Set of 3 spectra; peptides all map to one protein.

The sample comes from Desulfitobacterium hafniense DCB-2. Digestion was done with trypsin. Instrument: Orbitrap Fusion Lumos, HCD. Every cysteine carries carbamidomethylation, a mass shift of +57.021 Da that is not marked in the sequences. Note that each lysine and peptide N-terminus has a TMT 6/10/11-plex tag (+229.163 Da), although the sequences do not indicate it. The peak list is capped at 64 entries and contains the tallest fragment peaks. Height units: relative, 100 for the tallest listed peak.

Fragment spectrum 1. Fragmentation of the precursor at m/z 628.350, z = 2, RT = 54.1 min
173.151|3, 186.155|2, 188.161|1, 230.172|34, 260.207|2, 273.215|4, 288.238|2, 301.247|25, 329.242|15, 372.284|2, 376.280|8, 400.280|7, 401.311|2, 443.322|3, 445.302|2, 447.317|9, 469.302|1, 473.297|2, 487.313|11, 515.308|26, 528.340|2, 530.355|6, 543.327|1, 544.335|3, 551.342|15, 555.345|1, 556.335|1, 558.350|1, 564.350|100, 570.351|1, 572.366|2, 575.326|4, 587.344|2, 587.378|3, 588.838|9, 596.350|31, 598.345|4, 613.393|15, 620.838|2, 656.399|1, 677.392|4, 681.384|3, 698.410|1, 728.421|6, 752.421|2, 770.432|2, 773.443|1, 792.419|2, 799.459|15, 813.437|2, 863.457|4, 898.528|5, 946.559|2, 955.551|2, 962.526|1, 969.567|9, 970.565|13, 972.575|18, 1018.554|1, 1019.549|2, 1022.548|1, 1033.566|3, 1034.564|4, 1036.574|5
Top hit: VADM[+15.9949]M[+15.9949]AK
How sure: 0.99
Peak labels:
intact tag 230.172
a1 301.247
b1 329.242
a2 372.284
y1 376.280
b2 400.280
y2 447.317
a3 487.313
b3 515.308
y3-CH4SO 530.355
parent-CH4SO(2+) 596.350
b4-CH4SO 598.345
y4-CH4SO 677.392
y5-CH4SO 792.419
y6-CH4SO 863.457

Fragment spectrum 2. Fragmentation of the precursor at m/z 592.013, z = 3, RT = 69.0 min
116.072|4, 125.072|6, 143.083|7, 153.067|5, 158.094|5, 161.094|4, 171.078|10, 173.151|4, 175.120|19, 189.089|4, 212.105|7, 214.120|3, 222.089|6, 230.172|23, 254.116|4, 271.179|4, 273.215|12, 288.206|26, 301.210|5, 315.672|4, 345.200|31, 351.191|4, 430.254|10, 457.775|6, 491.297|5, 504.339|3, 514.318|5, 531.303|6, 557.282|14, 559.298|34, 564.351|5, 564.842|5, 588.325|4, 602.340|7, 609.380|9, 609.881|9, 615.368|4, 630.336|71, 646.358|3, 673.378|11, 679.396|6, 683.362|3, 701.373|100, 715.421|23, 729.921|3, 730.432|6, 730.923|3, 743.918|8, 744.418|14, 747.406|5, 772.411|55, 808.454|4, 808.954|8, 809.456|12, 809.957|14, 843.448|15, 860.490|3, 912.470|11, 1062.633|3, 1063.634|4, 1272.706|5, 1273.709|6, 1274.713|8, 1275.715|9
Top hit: DPDKLTTQELR
How sure: 0.99
Peak labels:
y1-NH3 158.094
y1 175.120
intact tag 230.172
y2-NH3 271.179
y2 288.206
b1 345.200
b4(2+) 457.775
b5(2+) 514.318
b3 557.282
b6(2+) 564.842
y8(2+) 609.380
y8(2+) isotope 609.881
b7(2+) 615.368
y5 646.358
b8(2+) 679.396
y10(2+) 715.421
b9(2+) 743.918
b9(2+) isotope 744.418
y6 747.406
y7 860.490

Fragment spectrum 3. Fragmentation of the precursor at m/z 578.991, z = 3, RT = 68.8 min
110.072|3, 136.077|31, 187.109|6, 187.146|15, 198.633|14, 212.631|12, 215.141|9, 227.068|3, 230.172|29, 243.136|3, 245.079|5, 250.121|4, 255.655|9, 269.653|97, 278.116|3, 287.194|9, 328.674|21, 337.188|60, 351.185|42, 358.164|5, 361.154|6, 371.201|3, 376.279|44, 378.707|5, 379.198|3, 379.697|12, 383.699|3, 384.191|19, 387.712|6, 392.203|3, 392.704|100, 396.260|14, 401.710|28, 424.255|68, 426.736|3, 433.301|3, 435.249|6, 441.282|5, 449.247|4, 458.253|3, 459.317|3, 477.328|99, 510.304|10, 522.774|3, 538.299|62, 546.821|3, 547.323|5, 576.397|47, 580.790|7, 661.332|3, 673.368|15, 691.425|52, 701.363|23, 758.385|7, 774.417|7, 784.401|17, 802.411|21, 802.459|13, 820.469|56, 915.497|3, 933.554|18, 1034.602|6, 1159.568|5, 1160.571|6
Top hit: GHNYTIEDVTK
How sure: 0.99
Peak labels:
immonium H 110.072
immonium Y 136.077
int. TI-CO 187.146
b2(2+) 212.631
int. TI 215.141
int. ED-H2O 227.068
intact tag 230.172
int. IE 243.136
int. ED 245.079
int. NY-CO 250.121
b3(2+) 269.653
int. NY 278.116
b1 287.194
b4(2+) 351.185
int. IED 358.164
y1 376.279
b5-H2O(2+) 392.704
a2 396.260
b5(2+) 401.710
b2 424.255
b6-H2O(2+) 449.247
b6(2+) 458.253
y2-H2O 459.317
y2 477.328
a3 510.304
b7(2+) 522.774
b3 538.299
y3 576.397
a4 673.368
y4 691.425
b4 701.363
a5 774.417
b5-H2O 784.401
b5 802.411
y5-H2O 802.459
y5 820.469
b6 915.497
y6 933.554
y7 1034.602
b8 1159.568
b8 isotope 1160.571

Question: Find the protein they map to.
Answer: nitrite reductase (cytochrome; ammonia-forming) (Dhaf_4234, B8FUH1).

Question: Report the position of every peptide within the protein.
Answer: GHNYTIEDVTK (91-101), DPDKLTTQELR (178-188), VADMMAK (318-324).

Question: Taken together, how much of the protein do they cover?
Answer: They cover 7% of the protein, 29 of its 434 residues.